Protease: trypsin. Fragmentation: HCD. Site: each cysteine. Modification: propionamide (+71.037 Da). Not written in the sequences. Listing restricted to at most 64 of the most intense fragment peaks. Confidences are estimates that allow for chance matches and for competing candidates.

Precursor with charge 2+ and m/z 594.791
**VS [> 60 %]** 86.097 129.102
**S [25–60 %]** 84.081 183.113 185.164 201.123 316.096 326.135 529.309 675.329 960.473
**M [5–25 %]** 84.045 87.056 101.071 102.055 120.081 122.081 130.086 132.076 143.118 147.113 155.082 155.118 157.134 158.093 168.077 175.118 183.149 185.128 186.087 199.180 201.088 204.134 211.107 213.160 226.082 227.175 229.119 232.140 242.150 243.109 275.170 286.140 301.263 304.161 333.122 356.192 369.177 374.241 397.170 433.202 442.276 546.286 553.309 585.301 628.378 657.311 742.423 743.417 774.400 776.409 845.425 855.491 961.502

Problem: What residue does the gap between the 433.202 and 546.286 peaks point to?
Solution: The gap equals 113.084 and corresponds to leucine or isoleucine (L/I), which has a residue mass of 113.084.

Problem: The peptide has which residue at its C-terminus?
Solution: Arginine, i.e. R.

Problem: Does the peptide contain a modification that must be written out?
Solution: No reportable modification.

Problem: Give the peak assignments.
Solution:
immonium L/I 86.097
y_5 675.329
a_2 201.123
y_8 960.473
b_3-H2O 326.135
y_1 175.118
y_6 774.400
immonium E-H2O 84.045
y_4 546.286
b_4-H2O 397.170
b_2-H2O 211.107
y_2 304.161
y_7 845.425
b_2 229.119
a_1 102.055
y_3 433.202
y_5-H2O 657.311
internal-VDA 286.140
y_1-NH3 158.093

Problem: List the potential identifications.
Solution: EVDAVELEER
Estimated probability: 99%
Not ruled out: none close